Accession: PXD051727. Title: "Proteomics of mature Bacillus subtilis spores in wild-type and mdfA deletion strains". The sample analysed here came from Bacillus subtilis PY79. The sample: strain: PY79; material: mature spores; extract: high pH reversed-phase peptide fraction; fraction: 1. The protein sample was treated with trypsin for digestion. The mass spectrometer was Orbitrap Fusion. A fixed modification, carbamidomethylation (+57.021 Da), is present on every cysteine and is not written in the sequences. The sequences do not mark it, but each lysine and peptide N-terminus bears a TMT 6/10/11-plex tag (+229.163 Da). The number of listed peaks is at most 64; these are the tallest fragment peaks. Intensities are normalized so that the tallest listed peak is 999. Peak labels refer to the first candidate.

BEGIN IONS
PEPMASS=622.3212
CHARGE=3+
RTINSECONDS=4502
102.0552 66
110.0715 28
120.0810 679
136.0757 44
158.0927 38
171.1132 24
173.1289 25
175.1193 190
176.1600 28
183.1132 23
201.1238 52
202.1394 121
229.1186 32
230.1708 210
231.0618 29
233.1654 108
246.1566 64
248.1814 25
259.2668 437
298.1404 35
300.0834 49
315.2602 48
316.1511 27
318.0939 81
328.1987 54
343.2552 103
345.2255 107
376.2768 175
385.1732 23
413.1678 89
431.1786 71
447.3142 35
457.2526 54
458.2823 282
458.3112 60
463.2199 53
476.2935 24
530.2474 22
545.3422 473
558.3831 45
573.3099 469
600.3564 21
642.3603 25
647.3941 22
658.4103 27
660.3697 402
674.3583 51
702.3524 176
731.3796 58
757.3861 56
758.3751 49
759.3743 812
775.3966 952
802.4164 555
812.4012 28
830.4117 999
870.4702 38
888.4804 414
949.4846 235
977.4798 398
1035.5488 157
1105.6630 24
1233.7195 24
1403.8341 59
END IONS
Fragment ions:
y1 +R	175.1193
y2 +A	246.1566
y3 +V	345.2255
y4 +I	458.3112
y5 +S	545.3422
y6 +D	660.3697
y7 +D	775.3966
y8 +I	888.4804
y9 +F	1035.5488
b1 +L	343.2552
b2 +D	458.2823
b3 +D	573.3099
b4 +E	702.3524
b5 +G	759.3743
b6 +A	830.4117
b7 +F	977.4798
y1-NH3	158.0927
y3-NH3	328.1987
y6-H2O	642.3603
y7-H2O	757.3861
y7-NH3	758.3751
y8-H2O	870.4702
b6-H2O	812.4012
a1	315.2602
a4	674.3583
a5	731.3796
a6	802.4164
a7	949.4846
internal VA	171.1132
internal SI-CO	173.1289
internal SI-H2O	183.1132
internal SI	201.1238
internal ID	229.1186
internal DD	231.0618
internal DSI-H2O	298.1404
internal DDS-H2O	300.0834
internal DSI	316.1511
internal DDS	318.0939
internal IDDS	431.1786
immonium E	102.0552
immonium F	120.0810
cleaved tag	230.1708
Leading candidate: LDDEGAFIDDSIVAR
Confidence in the match: high, 99%
Other possibilities: n/a
Chemical formula: C78[13C]4H130N19[15N]O29 | Theoretical neutral mass: 1863.9417 Da | Mass error: +0.0 ppm | Share of listed intensity explained: 85% | Bond coverage: 14 of 14 | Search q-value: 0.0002 | Protein: DNA-directed RNA polymerase subunit beta (rpoB, P37870) | Residues: 581-595 | Taxon: Bacillus subtilis | Residues the ladder does not order: none